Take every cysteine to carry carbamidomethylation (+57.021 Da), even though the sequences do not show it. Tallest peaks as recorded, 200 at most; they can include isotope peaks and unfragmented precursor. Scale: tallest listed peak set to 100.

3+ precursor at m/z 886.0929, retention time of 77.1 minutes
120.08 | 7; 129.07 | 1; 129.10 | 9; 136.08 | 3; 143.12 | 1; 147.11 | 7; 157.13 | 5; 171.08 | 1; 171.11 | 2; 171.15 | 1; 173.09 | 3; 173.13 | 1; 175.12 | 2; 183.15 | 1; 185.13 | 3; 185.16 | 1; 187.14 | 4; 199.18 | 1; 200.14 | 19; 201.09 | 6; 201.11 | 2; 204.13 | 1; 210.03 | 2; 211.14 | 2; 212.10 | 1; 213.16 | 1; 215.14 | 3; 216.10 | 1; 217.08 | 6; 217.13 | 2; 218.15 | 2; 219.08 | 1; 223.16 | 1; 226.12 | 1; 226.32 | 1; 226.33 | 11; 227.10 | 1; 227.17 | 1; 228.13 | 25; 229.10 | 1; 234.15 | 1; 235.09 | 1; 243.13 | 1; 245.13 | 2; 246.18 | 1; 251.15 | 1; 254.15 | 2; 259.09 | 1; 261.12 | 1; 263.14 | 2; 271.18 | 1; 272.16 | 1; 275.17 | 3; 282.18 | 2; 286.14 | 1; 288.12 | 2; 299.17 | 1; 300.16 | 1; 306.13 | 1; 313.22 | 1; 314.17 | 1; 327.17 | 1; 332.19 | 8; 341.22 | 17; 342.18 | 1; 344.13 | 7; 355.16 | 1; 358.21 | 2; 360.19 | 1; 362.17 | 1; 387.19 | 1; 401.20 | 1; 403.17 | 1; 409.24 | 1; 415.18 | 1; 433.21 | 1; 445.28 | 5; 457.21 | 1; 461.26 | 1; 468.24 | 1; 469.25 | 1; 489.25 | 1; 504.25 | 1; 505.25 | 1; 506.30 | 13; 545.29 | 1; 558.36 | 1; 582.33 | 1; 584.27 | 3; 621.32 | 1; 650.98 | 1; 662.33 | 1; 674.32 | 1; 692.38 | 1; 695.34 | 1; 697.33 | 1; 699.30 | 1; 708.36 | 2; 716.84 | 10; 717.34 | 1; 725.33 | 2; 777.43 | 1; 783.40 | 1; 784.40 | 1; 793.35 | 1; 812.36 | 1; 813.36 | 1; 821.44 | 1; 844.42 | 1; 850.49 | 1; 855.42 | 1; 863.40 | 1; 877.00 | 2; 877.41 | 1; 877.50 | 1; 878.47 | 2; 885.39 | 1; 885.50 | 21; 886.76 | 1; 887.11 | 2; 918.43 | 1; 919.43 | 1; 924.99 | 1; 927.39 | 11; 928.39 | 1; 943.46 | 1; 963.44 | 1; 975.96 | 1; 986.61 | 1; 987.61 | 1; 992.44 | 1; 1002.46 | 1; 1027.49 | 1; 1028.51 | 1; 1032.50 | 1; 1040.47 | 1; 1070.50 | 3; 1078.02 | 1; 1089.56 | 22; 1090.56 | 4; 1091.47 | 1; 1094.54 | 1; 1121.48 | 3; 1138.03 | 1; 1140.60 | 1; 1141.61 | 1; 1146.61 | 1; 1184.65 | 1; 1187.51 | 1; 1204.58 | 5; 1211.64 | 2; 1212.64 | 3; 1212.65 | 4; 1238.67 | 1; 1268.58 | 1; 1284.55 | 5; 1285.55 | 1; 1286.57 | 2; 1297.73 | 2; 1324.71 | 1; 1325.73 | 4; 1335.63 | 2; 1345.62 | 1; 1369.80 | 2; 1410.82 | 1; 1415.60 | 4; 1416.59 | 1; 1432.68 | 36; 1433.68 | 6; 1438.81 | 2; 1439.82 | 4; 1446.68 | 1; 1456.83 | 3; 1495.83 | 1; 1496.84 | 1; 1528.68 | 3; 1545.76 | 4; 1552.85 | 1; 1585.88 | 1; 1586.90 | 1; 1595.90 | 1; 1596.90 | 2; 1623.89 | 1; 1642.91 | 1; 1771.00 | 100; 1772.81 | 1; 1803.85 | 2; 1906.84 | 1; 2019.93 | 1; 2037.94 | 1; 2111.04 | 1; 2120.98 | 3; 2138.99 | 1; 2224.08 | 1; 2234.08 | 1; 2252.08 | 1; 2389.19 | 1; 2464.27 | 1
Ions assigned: 120.08 (immonium F) | 187.14 (a2) | 215.14 (b2) | 217.08 (y2-H2O) | 235.09 (y2) | 288.12 (y3-H2O) | 306.13 (y3) | 362.17 (b3) | 387.19 (y4-H2O) | 433.21 (b4) | 504.25 (b5) | 695.34 (b14^2+) | 855.42 (b9-CH4SO) | 918.43 (y18-NH3^2+) | 975.96 (b19^2+) | 1091.47 (b11) | 1446.68 (b15) | 1545.76 (b16) | 1803.85 (b18) | 2019.93 (b20-H2O) | 2037.94 (b20) | 2120.98 (b21-H2O) | 2138.99 (b21) | 2224.08 (y22) | 2234.08 (b22-H2O) | 2252.08 (b22)
Best hit: TLM(+15.99)AAGDKDGDGKIGVEEFSTLVAES
Confidence in the match: very likely
PTMs: oxidation on M3
Elemental formula: C112H182N28O44S
Matched intensity: 8%
Bonds covered: 15 of 25
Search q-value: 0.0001
Protein match: Parvalbumin alpha (Pvalb, P02625)
Taxon: Rattus norvegicus
Order not shown by the fragments: T1-L2, G6-D11, G12-I14, E25-S26
Probably mixed in: NLIPMDPNGLSDPYVK/2 at m/z 886.95, with 147.11 (y1) | 228.13 (b2) | 246.18 (y2) | 341.22 (b3) | 409.24 (y3) | 506.30 (y4) | 621.32 (y5) | 708.36 (y6) | 821.44 (y7) | 878.47 (y8) | 1089.56 (y10) | 1204.58 (y11) | 1335.63 (y12) | 1432.68 (y13)

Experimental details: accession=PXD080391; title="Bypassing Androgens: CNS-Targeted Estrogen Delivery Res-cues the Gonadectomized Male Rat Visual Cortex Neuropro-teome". Taxon: Rattus norvegicus. Sample conditions: strain: Brown Norway; material: visual cortex. Proteins were digested with trypsin. The instrument in this experiment was Orbitrap Exploris 480.